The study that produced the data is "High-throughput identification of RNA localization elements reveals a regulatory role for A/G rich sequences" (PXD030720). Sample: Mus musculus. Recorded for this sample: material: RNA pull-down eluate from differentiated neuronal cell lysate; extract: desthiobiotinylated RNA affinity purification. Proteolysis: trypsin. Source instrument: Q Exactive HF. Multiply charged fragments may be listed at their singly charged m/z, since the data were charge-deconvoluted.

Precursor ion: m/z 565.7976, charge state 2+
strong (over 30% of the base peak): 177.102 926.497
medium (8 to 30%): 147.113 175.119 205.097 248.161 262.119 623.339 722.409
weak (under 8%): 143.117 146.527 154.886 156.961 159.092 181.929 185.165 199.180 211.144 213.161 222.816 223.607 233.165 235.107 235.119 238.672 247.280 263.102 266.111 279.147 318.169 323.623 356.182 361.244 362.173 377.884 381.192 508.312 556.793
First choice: GFGFVDFITK
ID confidence: 0.99
Mods: none
Precursor mass error: -0.1 ppm
Explained intensity: 85%
Order not shown by the fragments: G1-F2
Labelled peaks:
mz,ion
147.113,y1
248.161,y2
361.244,y3
508.312,y4
623.339,y5
722.409,y6
926.497,y8
205.097,b2
262.119,b3
177.102,a2
556.793,precursor-H2O++
235.107,DF-CO internal
263.102,DF internal
362.173,FVD internal